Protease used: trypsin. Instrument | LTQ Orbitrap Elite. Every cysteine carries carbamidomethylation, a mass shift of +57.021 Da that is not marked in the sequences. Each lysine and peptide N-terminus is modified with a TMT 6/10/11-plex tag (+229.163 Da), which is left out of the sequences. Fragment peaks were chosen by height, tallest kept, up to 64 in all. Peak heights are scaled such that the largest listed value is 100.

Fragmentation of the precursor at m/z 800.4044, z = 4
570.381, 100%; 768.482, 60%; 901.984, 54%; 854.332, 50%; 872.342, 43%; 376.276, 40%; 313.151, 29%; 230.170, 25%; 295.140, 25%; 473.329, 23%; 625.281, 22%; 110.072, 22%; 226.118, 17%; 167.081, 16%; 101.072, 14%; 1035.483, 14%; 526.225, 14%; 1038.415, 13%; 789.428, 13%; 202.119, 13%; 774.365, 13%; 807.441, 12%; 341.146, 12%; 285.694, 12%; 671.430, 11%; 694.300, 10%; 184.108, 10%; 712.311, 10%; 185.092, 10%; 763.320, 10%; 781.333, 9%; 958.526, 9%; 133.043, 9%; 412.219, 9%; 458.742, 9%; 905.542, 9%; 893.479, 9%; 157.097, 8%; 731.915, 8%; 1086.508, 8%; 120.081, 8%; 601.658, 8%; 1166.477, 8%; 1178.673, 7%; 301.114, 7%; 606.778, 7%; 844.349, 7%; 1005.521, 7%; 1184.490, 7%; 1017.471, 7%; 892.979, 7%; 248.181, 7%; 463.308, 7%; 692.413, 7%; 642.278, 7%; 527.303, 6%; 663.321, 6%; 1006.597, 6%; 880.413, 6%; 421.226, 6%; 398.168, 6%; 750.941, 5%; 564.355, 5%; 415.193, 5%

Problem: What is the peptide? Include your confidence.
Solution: S[+79.9663]LDSCPSQVLPQDGQVTATHPTPPK (99%)

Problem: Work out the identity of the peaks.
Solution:
Imm-Q 101.072
Imm-H 110.072
Imm-C(cam) 133.043
PS-CO internal 157.097
PS-H2O internal 167.081
PS internal 185.092
PQ internal 226.118
intact tag 230.170
y3²⁺ 285.694
PSQ-H2O internal 295.140
QDG internal 301.114
PSQ internal 313.151
PQD internal 341.146
y1 376.276
PQDG internal 398.168
PSQV internal 412.219
y2 473.329
PQDGQ internal 526.225
b3-H3PO4 527.303
y3 570.381
y15³⁺ 601.658
b3 625.281
y4 671.430
b4-H2O 694.300
b4 712.311
y12²⁺ 731.915
y5 768.482
b5-H3PO4 774.365
y13²⁺ 789.428
a5 844.349
b5-H2O 854.332
b5 872.342
y15-H2O²⁺ 892.979
y15-NH3²⁺ 893.479
y15²⁺ 901.984
y6 905.542
y16²⁺ 958.526
y7 1006.597
b7-H2O 1038.415
b8-H3PO4 1086.508
b8-H2O 1166.477
y9 1178.673
b8 1184.490

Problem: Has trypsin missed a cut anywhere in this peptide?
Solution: No.

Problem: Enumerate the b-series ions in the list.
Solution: b3, b4, b5 and b8.